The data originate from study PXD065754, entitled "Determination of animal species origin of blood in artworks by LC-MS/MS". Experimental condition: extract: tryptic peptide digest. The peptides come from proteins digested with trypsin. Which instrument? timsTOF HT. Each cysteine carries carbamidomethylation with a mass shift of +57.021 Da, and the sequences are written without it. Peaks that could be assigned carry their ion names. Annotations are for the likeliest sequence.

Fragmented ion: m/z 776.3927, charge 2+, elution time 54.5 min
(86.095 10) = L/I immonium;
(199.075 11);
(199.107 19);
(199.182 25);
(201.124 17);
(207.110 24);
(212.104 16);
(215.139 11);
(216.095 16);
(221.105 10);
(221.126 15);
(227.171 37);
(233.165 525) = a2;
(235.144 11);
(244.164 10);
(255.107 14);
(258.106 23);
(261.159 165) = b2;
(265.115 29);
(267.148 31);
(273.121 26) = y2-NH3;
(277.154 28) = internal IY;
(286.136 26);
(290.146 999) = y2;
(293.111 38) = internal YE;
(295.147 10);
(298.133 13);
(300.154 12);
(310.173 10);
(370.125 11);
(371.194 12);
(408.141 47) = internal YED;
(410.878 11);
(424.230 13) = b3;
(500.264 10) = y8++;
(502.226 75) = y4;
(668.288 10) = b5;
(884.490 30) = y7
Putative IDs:
1. FIYEDLIRPDDR, probability 99%
Chemical formula: C70H106N18O22
Precursor error: -1.3 ppm
Intensity explained: 82%
Cleavages seen: 6 of 11
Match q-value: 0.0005
From protein: Anion exchange protein (SLC4A1, A0ABI7ZBZ1)
Protein positions: 175-186
Taxon: Felis catus